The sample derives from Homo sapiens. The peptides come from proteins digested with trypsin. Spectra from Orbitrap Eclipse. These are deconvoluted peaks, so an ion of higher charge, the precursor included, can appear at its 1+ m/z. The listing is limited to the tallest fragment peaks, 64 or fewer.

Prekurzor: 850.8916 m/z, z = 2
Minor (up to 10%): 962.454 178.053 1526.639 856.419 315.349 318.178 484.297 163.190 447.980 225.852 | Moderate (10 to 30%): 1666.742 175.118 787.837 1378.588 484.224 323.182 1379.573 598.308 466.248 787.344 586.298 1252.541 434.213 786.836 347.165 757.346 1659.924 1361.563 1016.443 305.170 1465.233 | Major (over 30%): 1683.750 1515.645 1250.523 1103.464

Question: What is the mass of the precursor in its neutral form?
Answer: Neutral mass: 1699.769 Da; formula: (m/z − 1.00728) × 2.

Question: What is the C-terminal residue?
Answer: Arginine [R].

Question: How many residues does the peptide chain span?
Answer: A total of 14 residues.

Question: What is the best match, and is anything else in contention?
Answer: KGHQFSC[Carbamidomethyl]VC[Carbamidomethyl]LHGDR - high, 99%

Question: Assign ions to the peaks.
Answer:
y1 175.12
b3-H2O 305.17
b3 323.18
y3 347.17
b4-NH3 434.21
y4 484.22
b5 598.31
y6 757.35
y13^2+ 786.84
y13^2+ M+1 787.34
y7 856.42
y8 1016.44
y9 1103.46
y10 1250.52
y11-NH3 1361.56
y11 1378.59
y12 1515.65
b13 1526.64

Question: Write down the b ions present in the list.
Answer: b3, b5 and b13.

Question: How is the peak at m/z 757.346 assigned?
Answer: m/z 757.346 corresponds to y6, i.e. the last 6 residues (CLHGDR), charge 1+.